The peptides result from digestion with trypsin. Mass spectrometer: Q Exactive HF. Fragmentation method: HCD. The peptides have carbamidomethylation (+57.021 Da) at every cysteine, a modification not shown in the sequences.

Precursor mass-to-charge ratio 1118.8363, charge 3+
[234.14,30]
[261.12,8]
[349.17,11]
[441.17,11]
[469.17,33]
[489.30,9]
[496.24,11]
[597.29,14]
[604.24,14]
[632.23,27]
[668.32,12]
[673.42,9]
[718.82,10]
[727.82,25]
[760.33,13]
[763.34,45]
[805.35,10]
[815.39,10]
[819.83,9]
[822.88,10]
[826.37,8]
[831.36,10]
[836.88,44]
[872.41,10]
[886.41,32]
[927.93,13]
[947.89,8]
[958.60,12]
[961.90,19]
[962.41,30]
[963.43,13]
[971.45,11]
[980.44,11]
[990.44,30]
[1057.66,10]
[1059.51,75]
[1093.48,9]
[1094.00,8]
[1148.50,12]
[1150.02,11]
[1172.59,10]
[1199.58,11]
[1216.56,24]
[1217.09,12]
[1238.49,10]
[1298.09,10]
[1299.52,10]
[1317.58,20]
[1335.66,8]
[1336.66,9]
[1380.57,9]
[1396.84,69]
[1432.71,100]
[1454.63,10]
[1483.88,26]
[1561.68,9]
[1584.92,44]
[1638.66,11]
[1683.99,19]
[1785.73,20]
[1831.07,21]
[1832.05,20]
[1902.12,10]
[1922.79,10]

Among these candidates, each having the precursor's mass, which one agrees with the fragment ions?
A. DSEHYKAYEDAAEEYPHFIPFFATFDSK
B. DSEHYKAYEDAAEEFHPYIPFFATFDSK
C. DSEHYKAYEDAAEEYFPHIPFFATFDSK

The answer is B, DSEHYKAYEDAAEEFHPYIPFFATFDSK. b and y ions matched: 18 for A, 23 for B and 18 for C.

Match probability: 99%
Peak assignments: 1432.71 is y12+; 1059.51 is y9+; 469.17 is b4+; 234.14 is y2+; 632.23 is b5+; 1785.73 is b15+; 961.90 is b16++; 597.29 is y5+; 604.24 is a5+; 760.33 is b6+; 1148.50 is b19++; 668.32 is y6+; 1638.66 is b14+; 496.24 is y4+; 441.17 is a4+; 349.17 is y3+; 1172.59 is y10+; 1238.49 is b10+; 831.36 is b7+; 815.39 is y7+; 1298.09 is y22++; 1922.79 is b16+; 1380.57 is b12+; 819.83 is b14++; 1336.66 is y11+ M+1; 1335.66 is y11+